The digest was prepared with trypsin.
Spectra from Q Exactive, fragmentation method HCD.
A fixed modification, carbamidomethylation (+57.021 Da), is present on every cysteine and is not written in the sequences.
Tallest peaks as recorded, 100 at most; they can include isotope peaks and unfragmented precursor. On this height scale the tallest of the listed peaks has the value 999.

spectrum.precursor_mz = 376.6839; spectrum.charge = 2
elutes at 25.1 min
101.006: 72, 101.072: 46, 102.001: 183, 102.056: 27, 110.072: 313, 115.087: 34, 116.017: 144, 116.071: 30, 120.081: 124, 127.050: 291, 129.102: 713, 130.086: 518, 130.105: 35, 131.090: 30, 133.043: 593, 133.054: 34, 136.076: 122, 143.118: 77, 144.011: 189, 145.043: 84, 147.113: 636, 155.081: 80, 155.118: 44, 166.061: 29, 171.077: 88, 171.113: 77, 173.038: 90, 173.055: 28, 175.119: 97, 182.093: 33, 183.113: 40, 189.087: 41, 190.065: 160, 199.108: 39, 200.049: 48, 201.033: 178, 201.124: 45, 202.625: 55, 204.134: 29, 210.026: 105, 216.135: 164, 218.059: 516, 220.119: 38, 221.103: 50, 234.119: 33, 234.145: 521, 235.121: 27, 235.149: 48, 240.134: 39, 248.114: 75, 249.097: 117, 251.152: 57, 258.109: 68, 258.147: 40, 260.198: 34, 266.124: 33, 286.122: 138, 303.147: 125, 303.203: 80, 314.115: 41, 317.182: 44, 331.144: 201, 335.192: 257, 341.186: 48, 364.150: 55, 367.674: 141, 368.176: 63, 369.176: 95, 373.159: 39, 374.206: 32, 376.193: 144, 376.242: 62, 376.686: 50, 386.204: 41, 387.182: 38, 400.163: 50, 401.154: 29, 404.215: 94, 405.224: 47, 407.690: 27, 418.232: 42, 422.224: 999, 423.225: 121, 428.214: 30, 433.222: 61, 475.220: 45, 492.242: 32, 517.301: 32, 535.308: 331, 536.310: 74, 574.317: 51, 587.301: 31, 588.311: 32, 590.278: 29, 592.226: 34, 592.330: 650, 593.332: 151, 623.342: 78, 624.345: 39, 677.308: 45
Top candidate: CGISTSK - confident, 99%
Modifications: only the fixed ones
Elemental formula: C29H53N9O12S
Calculated mass: 751.3534 Da
Mass error: -0.3 ppm
Share of listed intensity explained: 64%
Bond coverage: 6 of 6
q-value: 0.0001
Order not shown by the fragments: none
Peak labels: [(129.102, "y1-H2O"), (130.086, "y1-NH3"), (130.105, "y1-H2O M+1"), (131.090, "y1-NH3 M+1"), (133.043, "a1"), (143.118, "int(GI-CO)"), (147.113, "y1"), (171.077, "int(ST-H2O)"), (171.113, "int(GI)"), (183.113, "int(IS-H2O)"), (189.087, "int(ST)"), (190.065, "a2"), (200.049, "b2-H2O"), (201.124, "int(IS)"), (216.135, "y2-H2O"), (218.059, "b2"), (234.145, "y2"), (235.149, "y2 M+1"), (240.134, "int(GIS-H2O)"), (258.147, "int(GIS)"), (303.147, "a3"), (317.182, "y3-H2O"), (331.144, "b3"), (335.192, "y3"), (367.674, "parent-H2O²⁺"), (368.176, "parent-H2O²⁺ M+1"), (376.686, "parent²⁺"), (400.163, "b4-H2O"), (404.215, "y4-H2O"), (422.224, "y4"), (423.225, "y4 M+1"), (517.301, "y5-H2O"), (535.308, "y5"), (536.310, "y5 M+1"), (574.317, "y6-H2O"), (592.330, "y6"), (593.332, "y6 M+1")]